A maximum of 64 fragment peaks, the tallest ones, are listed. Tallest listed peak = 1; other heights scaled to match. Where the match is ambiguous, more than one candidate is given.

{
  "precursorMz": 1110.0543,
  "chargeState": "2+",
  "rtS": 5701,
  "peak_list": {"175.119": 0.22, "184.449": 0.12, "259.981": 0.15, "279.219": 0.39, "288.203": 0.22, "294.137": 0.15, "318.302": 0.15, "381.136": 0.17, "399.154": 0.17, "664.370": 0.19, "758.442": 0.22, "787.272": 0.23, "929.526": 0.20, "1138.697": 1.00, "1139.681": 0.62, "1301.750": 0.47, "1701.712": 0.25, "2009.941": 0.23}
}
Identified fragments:
175.119 → y1 +R
288.203 → y2 +L
758.442 → y6
1301.750 → y11
399.154 → b4-H2O
787.272 → b8-H2O
Assignment: [Acetyl]-ATSDADDSLYPIAVLIDELR (probable)
Mods: acetylation on the N-terminus; Chemical formula: C97H155N23O36; Theoretical neutral mass: 2218.1005 Da; Mass error: -2.9 ppm; Backbone bonds with an ion: 4 of 19; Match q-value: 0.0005; Precursor neutral mass: 2218.094 Da

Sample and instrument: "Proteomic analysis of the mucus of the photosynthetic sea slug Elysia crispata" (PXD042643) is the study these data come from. The origin of the sample is Elysia crispata. Experimental condition: material: mucus; time: adult. The proteins were cleaved with trypsin. Instrument: Q Exactive (fragmentation by HCD).